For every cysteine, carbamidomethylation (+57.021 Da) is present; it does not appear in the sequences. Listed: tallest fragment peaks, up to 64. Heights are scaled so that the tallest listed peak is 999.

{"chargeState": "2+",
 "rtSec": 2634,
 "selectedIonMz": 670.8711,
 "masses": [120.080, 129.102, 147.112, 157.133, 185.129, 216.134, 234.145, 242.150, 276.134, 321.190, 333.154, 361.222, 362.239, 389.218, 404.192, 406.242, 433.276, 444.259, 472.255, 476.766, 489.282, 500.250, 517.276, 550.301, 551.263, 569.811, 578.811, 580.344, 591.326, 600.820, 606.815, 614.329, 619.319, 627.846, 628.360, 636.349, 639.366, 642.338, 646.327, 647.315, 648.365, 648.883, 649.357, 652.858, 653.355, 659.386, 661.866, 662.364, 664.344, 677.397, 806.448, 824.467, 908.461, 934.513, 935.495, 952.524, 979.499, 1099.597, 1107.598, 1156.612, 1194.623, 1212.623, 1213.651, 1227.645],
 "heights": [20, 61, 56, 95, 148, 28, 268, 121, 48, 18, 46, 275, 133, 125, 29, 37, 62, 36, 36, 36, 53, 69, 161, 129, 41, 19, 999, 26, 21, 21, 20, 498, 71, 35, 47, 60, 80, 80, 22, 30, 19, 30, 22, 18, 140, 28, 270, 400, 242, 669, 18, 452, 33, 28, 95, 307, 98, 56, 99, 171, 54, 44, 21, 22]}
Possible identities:
  LAGFQFPFAKSK (confidence 99%)
Precursor error: -0.9 ppm
Intensity explained: 89%
Bonds covered: 11 of 11
Neutral mass: 1339.728 Da
Order taken from the database: none
Peaks accounted for: 120.080 -> imm. F, 129.102 -> y1-H2O, 147.112 -> y1, 157.133 -> a2, 185.129 -> b2, 216.134 -> y2-H2O, 234.145 -> y2, 242.150 -> b3, 276.134 -> int(FQ), 333.154 -> int(GFQ), 361.222 -> a4, 362.239 -> y3, 389.218 -> b4, 404.192 -> int(AGFQ), 433.276 -> y4, 444.259 -> int(PFAK), 476.766 -> y8++, 489.282 -> a5, 500.250 -> b5-NH3, 517.276 -> b5, 550.301 -> y9++, 569.811 -> y10-H2O++, 578.811 -> y10++, 580.344 -> y5, 614.329 -> y11++, 636.349 -> a6, 646.327 -> b6-H2O, 647.315 -> b6-NH3, 659.386 -> y6-H2O, 661.866 -> prec-H2O++, 662.364 -> prec-NH3++, 664.344 -> b6, 677.397 -> y6, 806.448 -> y7-H2O, 824.467 -> y7, 908.461 -> b8, 934.513 -> y8-H2O, 935.495 -> y8-NH3, 952.524 -> y8, 979.499 -> b9, 1099.597 -> y9, 1107.598 -> b10, 1156.612 -> y10, 1194.623 -> b11, 1227.645 -> y11

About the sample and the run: Experimental condition: run type: standard. Fragmentation type: HCD. Source: synthetic peptides.